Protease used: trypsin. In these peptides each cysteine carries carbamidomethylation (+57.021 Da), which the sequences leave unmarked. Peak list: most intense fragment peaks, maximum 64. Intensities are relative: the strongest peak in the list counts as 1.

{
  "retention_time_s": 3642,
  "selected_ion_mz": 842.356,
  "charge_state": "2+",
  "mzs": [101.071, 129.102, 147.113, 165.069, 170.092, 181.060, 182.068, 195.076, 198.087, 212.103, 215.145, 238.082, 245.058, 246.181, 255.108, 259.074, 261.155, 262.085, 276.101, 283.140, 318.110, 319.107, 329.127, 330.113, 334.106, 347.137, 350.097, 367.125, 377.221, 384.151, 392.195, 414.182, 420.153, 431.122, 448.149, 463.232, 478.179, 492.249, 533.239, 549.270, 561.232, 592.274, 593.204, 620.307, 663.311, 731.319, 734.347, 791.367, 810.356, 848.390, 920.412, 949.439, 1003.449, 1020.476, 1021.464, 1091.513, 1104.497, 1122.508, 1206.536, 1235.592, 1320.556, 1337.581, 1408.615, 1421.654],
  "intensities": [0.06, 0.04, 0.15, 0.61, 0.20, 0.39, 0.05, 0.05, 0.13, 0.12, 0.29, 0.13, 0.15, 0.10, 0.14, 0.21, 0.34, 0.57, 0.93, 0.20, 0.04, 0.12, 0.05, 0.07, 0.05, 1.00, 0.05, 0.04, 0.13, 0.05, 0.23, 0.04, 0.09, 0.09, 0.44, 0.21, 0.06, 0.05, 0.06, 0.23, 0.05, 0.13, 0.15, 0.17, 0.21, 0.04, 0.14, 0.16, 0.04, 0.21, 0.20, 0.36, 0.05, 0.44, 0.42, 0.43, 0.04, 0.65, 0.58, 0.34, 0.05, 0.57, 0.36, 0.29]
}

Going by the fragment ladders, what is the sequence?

At charge 2+, a precursor m/z of 842.356 gives a neutral mass of 1682.697 Da.

y ladder, read from the C-terminal end, beginning with water plus a proton (19.018):
y1 147.113: +128.095 = K
y2 246.181: +99.068 = V
y3 377.221: +131.040 = M
y4 492.249: +115.028 = D
y5 549.270: +57.021 = G
y6 620.307: +71.037 = A
y7 734.347: +114.040 = N
y8 848.390: +114.043 = N
y9 949.439: +101.049 = T
y10 1020.476: +71.037 = A
y11 1091.513: +71.037 = A
y12 1206.536: +115.023 = D
y13 1337.581: +131.045 = M
y14 1408.615: +71.034 = A
MH+ - last y ion: 275.09 = possibly M(+15.99) + Q (order not shown)

b ions in order from the N-terminus, measured from a proton (1.007):
b2 276.101: +275.094 = possibly M(+15.99) + Q (order not shown)
b3 347.137: +71.036 = A
b4 478.179: +131.042 = M
b5 593.204: +115.025 = D

Putting the steps together: [gap 275.094]AMDAATNNAGDMVK. This is not a full sequence.

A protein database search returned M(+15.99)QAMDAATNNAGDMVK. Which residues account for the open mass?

275.094 = M(+15.99)Q (calculated 275.094)
Its calculated mass is 1682.706 Da, and the precursor gives 1682.697.

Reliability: 90%
Peak labels:
- 347.137: b3
- 276.101: b2
- 1206.536: y12
- 1337.581: y13
- 1020.476: y10
- 1091.513: y11
- 1408.615: y14
- 949.439: y9
- 549.270: y5
- 259.074: b2-NH3
- 848.390: y8
- 283.140: b3-CH4SO
- 620.307: y6
- 593.204: b5
- 147.113: y1
- 734.347: y7
- 377.221: y3
- 212.103: b2-CH4SO
- 246.181: y2
- 330.113: b3-NH3
- 101.071: immonium Q
- 478.179: b4
- 329.127: b3-H2O
- 1320.556: y13-NH3
- 492.249: y4
- 1003.449: y10-NH3
- 129.102: y1-H2O
- 318.110: int AMD
- 810.356: parent-CH4SO++
- 414.182: b4-CH4SO